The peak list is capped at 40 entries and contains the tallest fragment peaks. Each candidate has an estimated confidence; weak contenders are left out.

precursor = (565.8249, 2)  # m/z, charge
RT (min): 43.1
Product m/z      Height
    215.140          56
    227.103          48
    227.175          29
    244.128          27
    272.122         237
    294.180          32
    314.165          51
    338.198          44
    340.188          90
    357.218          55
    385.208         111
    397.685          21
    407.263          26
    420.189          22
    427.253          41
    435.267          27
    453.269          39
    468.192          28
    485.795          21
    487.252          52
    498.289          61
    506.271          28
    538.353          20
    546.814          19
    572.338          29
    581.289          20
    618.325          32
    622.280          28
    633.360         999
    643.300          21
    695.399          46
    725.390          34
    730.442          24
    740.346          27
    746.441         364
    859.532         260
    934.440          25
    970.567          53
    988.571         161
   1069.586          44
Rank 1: AAELLPELFK
How sure: 0.99
Formula: C54H87N11O15 | Monoisotopic mass: 1129.6383 Da | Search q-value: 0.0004 | Source protein: Urocanate hydratase (hutU, B8H2R9) | Species: Caulobacter vibrioides | Precursor neutral mass: 1129.635 Da | Peptide ends: one end was not made by the enzyme | Residues the ladder does not order: P6-E7, F9-K10
Annotated peaks: int PE = 227.103 | int LL = 227.175 | a3 = 244.128 | b3 = 272.122 | y2 = 294.180 | int LPE = 340.188 | b4 = 385.208 | y3 = 407.263 | int AELL = 427.253 | int ELLP = 453.269 | int PELF = 487.252 | b5 = 498.289 | y5 = 633.360 | y6 = 746.441 | y7 = 859.532 | y8-H2O = 970.567 | y8 = 988.571

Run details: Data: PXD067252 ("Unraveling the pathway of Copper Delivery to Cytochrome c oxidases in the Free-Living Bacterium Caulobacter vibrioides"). Origin (species): Caulobacter vibrioides NA1000. Sample conditions: strain: NA1000; material: whole cells. Digest: trypsin. Tandem mass spectra were obtained on timsTOF Pro.